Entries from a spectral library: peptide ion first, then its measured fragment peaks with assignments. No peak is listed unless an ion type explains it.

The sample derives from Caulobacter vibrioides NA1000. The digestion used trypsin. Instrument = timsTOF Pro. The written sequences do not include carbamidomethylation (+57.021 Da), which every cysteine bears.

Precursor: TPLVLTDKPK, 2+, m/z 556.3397
244.165 : 0.073 "y2"
294.182 : 0.029 "b3-H2O"
312.188 : 0.099 "b3"
372.261 : 0.187 "y3"
383.266 : 0.184 "a4"
411.260 : 0.195 "b4"
429.234 : 0.030 "internal VLTD"
457.294 : 0.045 "y8^2+"
458.263 : 0.027 "internal LTDK"
487.292 : 0.108 "y4"
496.805 : 0.026 "y9-H2O^2+"
524.352 : 0.057 "b5"
547.329 : 0.104 "precursor-H2O^2+"
588.332 : 0.227 "y5"
625.387 : 0.038 "b6"
639.369 : 0.037 "internal PLVLTD"
683.405 : 0.038 "y6-H2O"
701.419 : 0.206 "y6"
782.486 : 0.053 "y7-H2O"
800.488 : 0.287 "y7"
913.570 : 0.232 "y8"
1010.624 : 0.589 "y9"
1111.673 : 1.000 "precursor"
Chance of being right: 99%

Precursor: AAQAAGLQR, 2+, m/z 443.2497
254.113 : 0.087 "b3-NH3"
271.140 : 0.081 "b3"
272.662 : 0.095 "y5^2+"
286.146 : 0.097 "y2-NH3"
325.152 : 0.041 "b4-NH3"
342.172 : 0.059 "b4"
413.213 : 0.036 "b5"
416.264 : 0.024 "y3"
456.262 : 0.029 "y4-NH3"
473.283 : 0.345 "y4"
544.321 : 1.000 "y5"
598.328 : 0.022 "y6-NH3"
615.358 : 0.646 "y6"
726.388 : 0.280 "y7-NH3"
743.410 : 0.253 "y7"
Chance of being right: 99%

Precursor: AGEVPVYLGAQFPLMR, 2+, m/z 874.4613
258.106 : 0.124 "b3"
329.181 : 0.345 "a4"
357.177 : 0.253 "b4"
454.235 : 0.059 "b5"
473.275 : 0.058 "internal PVYL"
516.302 : 0.074 "y4"
553.304 : 0.128 "b6"
598.318 : 0.162 "y10^2+"
601.337 : 0.050 "internal PVYLGA"
663.355 : 0.057 "y5"
829.432 : 0.107 "b8"
1032.564 : 0.379 "y9"
1178.600 : 0.029 "y10-NH3"
1195.616 : 0.034 "y10"
1391.748 : 1.000 "y12"
1573.806 : 0.031 "b15"
1747.913 : 0.721 "precursor"
Chance of being right: 99%